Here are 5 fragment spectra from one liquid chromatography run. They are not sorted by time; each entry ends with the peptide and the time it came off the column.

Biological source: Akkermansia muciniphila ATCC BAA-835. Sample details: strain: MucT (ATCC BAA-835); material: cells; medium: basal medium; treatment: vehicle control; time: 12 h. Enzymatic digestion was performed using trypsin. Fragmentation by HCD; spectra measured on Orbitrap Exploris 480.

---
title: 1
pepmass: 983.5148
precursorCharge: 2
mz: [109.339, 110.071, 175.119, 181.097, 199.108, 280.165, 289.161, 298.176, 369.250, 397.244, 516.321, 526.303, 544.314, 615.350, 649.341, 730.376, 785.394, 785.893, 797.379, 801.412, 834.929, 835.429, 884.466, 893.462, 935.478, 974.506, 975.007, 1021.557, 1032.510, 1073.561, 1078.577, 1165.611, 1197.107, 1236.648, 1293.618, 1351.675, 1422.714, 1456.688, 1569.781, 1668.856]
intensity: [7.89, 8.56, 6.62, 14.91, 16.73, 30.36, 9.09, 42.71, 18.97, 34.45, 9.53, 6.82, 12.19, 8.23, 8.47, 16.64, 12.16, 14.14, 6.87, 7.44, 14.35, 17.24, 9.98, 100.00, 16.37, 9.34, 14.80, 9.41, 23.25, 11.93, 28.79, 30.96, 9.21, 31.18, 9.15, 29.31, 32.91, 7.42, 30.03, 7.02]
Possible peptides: {"PTVVFADASGKPFGGFVGGR": "99%"}
Annotation: 175.119 = y1; 289.161 = y3; 649.341 = y7; 893.462 = y9; 1021.557 = y10; 1078.577 = y11; 1165.611 = y12; 1236.648 = y13; 1351.675 = y14; 1422.714 = y15; 1569.781 = y16; 785.394 = y16^2; 1668.856 = y17; 834.929 = y17^2; 884.466 = y18^2; 199.108 = b2; 298.176 = b3; 397.244 = b4; 544.314 = b5; 615.350 = b6; 730.376 = b7; 801.412 = b8; 1073.561 = b11; 181.097 = b2-H2O; 280.165 = b3-H2O; 526.303 = b5-H2O; 369.250 = a4; 516.321 = a5; 974.506 = precursor-H2O^2; 975.007 = precursor-NH3^2; 785.893 = y16^2 13C; 835.429 = y17^2 13C
tR = 40.1 min

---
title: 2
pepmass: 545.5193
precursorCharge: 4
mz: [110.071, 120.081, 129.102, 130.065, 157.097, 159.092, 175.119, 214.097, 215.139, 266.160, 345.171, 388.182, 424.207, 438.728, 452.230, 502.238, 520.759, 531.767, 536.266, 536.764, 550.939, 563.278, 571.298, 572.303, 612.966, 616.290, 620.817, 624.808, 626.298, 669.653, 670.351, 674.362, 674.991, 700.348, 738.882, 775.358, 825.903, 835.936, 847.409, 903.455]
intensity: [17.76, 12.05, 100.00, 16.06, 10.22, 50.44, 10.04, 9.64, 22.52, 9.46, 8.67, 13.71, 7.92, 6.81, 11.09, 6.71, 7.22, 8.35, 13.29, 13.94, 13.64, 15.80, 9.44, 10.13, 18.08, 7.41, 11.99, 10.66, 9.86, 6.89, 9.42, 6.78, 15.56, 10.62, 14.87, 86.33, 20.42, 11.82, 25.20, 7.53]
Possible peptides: {"GVWWC(pam)HVTVHKPDSTAER": "90%"}
Annotation: 175.119 = y1; 563.278 = y5; 775.358 = y7; 388.182 = y7^2; 903.455 = y8; 452.230 = y8^2; 520.759 = y9^2; 620.817 = y11^2; 670.351 = y12^2; 738.882 = y13^2; 825.903 = y14^2; 550.939 = y14^3; 612.966 = y15^3; 674.991 = y16^3; 157.097 = b2; 129.102 = a2; 266.160 = int(HK); 110.071 = imm H; 159.092 = imm W
tR = 22.9 min

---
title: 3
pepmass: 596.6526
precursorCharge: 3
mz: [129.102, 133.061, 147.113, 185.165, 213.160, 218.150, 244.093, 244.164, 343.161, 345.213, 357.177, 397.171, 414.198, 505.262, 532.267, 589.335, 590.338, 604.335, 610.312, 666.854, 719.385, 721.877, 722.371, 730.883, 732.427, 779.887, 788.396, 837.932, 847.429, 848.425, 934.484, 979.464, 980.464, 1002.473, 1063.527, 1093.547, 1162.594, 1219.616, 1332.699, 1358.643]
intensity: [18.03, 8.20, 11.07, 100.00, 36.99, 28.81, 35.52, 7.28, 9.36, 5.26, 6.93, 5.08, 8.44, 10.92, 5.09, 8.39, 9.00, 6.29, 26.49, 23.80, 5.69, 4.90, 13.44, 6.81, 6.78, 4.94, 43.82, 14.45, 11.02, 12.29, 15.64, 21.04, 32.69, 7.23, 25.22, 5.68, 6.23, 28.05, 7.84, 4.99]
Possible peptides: {"IVDQLGVESDKVTADAK": "99%"}
Annotation: 147.113 = y1; 218.150 = y2; 505.262 = y5; 604.335 = y6; 732.427 = y7; 934.484 = y9; 1063.527 = y10; 532.267 = y10^2; 1162.594 = y11; 1219.616 = y12; 610.312 = y12^2; 1332.699 = y13; 666.854 = y13^2; 730.883 = y14^2; 788.396 = y15^2; 837.932 = y16^2; 213.160 = b2; 129.102 = y1-H2O; 721.877 = y14-H2O^2; 722.371 = y14-NH3^2; 779.887 = y15-NH3^2; 719.385 = b14-H2O^2; 185.165 = a2; 244.093 = int(DQ); 343.161 = int(VDQ); 357.177 = int(DQL); 414.198 = int(DQLG)
tR = 27.8 min

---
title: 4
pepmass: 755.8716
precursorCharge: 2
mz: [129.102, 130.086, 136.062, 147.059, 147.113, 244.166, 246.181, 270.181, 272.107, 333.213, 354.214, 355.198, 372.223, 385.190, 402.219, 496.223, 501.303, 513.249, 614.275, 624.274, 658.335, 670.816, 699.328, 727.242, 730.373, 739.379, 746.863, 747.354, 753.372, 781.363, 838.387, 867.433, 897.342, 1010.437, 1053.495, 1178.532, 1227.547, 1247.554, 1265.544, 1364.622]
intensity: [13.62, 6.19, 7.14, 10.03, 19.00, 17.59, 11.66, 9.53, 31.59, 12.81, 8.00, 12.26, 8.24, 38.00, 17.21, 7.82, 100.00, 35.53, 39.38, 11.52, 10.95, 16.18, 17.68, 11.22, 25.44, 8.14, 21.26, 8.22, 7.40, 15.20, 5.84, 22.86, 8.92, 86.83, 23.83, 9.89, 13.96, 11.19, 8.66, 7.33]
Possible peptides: {"LGIC(pam)GEHGGDPASVK": "90%"}
Annotation: 147.113 = y1; 246.181 = y2; 333.213 = y3; 501.303 = y5; 730.373 = y8; 867.433 = y9; 1053.495 = y11; 1227.547 = y12; 614.275 = y12^2; 670.816 = y13^2; 699.328 = y14^2; 781.363 = b7; 838.387 = b8; 1010.437 = b10; 1178.532 = b12; 1364.622 = b14; 129.102 = y1-H2O; 130.086 = y1-NH3; 1247.554 = b13-H2O; 624.274 = b13-H2O^2; 753.372 = a7; 746.863 = precursor-H2O^2; 747.354 = precursor-NH3^2; 355.198 = int(PASV)
tR = 15.2 min

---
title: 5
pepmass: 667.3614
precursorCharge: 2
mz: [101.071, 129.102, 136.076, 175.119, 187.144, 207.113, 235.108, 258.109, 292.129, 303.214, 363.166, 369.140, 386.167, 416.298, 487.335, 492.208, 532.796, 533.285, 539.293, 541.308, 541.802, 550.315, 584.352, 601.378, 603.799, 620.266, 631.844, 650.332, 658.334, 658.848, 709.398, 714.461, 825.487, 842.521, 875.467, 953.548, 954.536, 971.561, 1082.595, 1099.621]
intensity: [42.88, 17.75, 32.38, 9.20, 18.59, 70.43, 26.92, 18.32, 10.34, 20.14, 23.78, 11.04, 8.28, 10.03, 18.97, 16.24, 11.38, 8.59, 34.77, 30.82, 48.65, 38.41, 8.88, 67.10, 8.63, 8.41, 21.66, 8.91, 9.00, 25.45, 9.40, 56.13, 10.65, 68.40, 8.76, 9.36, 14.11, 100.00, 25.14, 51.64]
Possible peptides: {"AYQEQINAIRK": "90%"}
Annotation: 303.214 = y2; 416.298 = y3; 487.335 = y4; 601.378 = y5; 714.461 = y6; 842.521 = y7; 971.561 = y8; 1099.621 = y9; 550.315 = y9^2; 631.844 = y10^2; 235.108 = b2; 363.166 = b3; 492.208 = b4; 620.266 = b5; 129.102 = y1-H2O; 584.352 = y5-NH3; 825.487 = y7-NH3; 953.548 = y8-H2O; 954.536 = y8-NH3; 1082.595 = y9-NH3; 541.308 = y9-H2O^2; 541.802 = y9-NH3^2; 207.113 = a2; 658.848 = precursor-NH3^2; 258.109 = int(QE); 292.129 = int(YQ); 386.167 = int(QEQ); 101.071 = imm Q; 136.076 = imm Y
tR = 18.6 min